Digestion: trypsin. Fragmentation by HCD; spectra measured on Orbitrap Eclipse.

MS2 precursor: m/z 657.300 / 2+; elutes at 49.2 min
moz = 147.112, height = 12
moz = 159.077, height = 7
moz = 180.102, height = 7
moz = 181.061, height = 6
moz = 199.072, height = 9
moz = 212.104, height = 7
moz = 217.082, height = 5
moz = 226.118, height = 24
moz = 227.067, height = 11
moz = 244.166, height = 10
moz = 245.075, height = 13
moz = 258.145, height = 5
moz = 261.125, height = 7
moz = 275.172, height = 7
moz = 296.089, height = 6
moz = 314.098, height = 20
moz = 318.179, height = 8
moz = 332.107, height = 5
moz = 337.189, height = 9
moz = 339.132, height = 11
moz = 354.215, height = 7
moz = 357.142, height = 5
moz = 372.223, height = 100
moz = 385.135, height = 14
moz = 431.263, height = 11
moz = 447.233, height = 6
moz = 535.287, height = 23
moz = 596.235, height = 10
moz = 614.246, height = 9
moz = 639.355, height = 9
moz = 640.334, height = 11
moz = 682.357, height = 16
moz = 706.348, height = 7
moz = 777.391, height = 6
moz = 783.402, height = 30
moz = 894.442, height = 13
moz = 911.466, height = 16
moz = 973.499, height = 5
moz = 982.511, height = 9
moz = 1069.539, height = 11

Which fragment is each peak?
y1 +K (147.11), y2 +Q (275.17), y3 +P (372.22), y4 +Y (535.29), y5 +F (682.36), y6 +T (783.40), y7 +Q (911.47), y8 +A (982.51), y9 +S (1069.54), b2 +ED (245.08), b3 +S (332.11), y2-17 (258.15), y3-18 (354.22), y7-17 (894.44), y7-18(2+) (447.23), b2-18 (227.07), b3-18 (314.10), b4-18 (385.14), b6-18 (614.25), a2 (217.08), int(SA) (159.08), int(PQ) (226.12), int(YP) (261.13)

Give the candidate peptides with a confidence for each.
EDSAQTFYPQK (very strong, 99%)

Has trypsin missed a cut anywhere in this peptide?
No.

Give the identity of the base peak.
m/z 372.223 represents y3, namely the last 3 residues (PQK), charge 1+.